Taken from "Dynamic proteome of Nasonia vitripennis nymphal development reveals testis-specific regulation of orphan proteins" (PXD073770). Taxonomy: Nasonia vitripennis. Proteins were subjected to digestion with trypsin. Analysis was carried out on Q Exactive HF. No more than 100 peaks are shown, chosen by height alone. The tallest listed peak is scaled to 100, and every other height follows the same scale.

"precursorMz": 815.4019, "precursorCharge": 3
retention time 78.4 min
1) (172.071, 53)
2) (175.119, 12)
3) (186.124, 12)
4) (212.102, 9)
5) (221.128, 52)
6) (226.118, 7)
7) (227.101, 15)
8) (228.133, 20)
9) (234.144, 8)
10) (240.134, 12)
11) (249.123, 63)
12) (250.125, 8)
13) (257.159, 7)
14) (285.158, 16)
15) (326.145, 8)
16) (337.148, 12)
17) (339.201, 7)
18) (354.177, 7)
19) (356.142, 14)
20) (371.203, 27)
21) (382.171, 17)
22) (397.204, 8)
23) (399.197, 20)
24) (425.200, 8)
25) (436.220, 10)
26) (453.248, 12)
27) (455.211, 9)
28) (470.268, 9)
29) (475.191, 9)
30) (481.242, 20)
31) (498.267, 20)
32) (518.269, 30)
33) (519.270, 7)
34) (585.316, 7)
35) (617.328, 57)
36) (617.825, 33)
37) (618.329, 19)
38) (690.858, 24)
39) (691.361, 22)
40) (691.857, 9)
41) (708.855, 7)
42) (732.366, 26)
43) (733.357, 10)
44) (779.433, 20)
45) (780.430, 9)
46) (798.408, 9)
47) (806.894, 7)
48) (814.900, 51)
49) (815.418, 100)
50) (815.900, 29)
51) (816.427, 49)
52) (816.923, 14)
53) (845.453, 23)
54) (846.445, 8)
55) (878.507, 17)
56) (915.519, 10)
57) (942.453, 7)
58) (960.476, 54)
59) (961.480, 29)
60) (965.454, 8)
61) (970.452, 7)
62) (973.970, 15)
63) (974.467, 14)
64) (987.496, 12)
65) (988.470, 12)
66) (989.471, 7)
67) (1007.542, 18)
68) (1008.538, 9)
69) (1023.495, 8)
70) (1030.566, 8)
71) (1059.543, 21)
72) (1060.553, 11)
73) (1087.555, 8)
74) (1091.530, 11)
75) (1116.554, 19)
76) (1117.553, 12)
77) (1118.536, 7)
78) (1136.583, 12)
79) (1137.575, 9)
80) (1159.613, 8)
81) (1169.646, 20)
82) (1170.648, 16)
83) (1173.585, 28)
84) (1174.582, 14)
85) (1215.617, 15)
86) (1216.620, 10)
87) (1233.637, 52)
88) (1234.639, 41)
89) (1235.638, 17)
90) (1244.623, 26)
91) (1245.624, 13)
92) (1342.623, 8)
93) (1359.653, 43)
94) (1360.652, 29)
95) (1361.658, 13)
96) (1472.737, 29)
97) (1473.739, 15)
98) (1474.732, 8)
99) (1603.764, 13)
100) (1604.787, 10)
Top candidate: GNLNVGGTQMLDANVDIDVFHSK
Certainty: 0.99
Not ruled out: -
Mods: none; Chemical formula: C104H166N30O36S; Monoisotopic mass: 2443.1802 Da; Cleavages seen: 16 of 22; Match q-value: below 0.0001; From protein: Apolipophorins (100120378, A0A7M7G5E8); Species: Nasonia vitripennis; Order not shown by the fragments: G1-N2, G6-Q9, D18-V19, S22-K23
Peak labels:
- y8, 960.48
- b2, 172.07
- y12, 1359.65
- y4, 518.27
- y12 M+1, 1360.65
- y13, 1472.74
- y8 M+1, 961.48
- y10, 1173.59
- y3, 371.20
- y11, 1244.62
- y6, 732.37
- y7, 845.45
- y9, 1059.54
- b5, 498.27
- b4, 399.20
- b5-NH3, 481.24
- b4-NH3, 382.17
- b3, 285.16
- y18^2+, 973.97
- y13 M+1, 1473.74
- y18^2+ M+1, 974.47
- y10 M+1, 1174.58
- y11 M+1, 1245.62
- y12 M+2, 1361.66
- y14, 1603.76
- y9 M+1, 1060.55
- a5, 470.27
- y18-NH3^2+, 965.45
- y2, 234.14
- y19^2+, 1023.50
- y13 M+2, 1474.73
- y12-NH3, 1342.62
- y4 M+1, 519.27
- y3-NH3, 354.18
- a3, 257.16